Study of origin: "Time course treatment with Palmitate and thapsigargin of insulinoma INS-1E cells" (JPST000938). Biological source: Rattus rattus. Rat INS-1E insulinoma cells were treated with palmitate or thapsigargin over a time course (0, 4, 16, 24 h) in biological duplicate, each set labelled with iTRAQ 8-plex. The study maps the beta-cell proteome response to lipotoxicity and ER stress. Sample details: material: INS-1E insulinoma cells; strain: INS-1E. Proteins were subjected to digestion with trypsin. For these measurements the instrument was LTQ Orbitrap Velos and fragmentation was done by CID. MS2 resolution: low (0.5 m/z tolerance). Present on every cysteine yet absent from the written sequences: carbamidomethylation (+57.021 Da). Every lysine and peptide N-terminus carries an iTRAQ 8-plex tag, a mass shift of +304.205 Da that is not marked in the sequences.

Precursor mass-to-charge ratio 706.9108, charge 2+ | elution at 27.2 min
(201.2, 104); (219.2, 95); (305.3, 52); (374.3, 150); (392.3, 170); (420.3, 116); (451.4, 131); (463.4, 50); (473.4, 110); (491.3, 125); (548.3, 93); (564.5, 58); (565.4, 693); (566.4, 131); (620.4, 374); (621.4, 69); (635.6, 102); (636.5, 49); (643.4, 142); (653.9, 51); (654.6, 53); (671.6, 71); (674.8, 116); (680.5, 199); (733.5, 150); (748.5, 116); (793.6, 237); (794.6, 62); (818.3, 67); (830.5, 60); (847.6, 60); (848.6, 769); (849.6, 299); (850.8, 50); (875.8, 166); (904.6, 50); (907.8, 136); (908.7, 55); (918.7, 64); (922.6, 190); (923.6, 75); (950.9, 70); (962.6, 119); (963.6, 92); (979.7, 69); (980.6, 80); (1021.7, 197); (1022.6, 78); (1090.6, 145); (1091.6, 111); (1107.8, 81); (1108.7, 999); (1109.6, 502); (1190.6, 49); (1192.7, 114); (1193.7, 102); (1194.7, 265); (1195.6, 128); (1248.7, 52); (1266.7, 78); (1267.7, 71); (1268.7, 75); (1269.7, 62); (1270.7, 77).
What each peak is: 451.4 y1 +K; 565.4 y2 +N; 680.5 y3 +D; 793.6 y4 +I; 922.6 y5 +E; 1021.7 y6 +V; 392.3 b1 +S; 491.3 b2 +V; 620.4 b3 +E; 733.5 b4 +I; 848.6 b5 +D; 962.6 b6 +N; 548.3 y2-NH3; 904.6 y5-H2O; 473.4 b2-H2O; 830.5 b5-H2O; 463.4 a2; 566.4 y2 isotope; 621.4 b3 isotope; 794.6 y4 isotope; 849.6 b5 isotope; 923.6 y5 isotope; 963.6 b6 isotope; 1022.6 y6 isotope
Hits:
1. SVEIDNK (very high, 99%)
PTMs: only the fixed ones
Molecular formula: C47[13C]14H105N15[15N]2O20
Precursor error: -4.4 ppm
Explained intensity: 47%
Bond coverage: 6 of 6
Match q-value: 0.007
Protein match: ATP-dependent zinc metalloprotease YME1L1 (Yme1l1, Q925S8)
Residues: 527-533
Observed mass: 1411.807 Da
Stretches of unproven order: none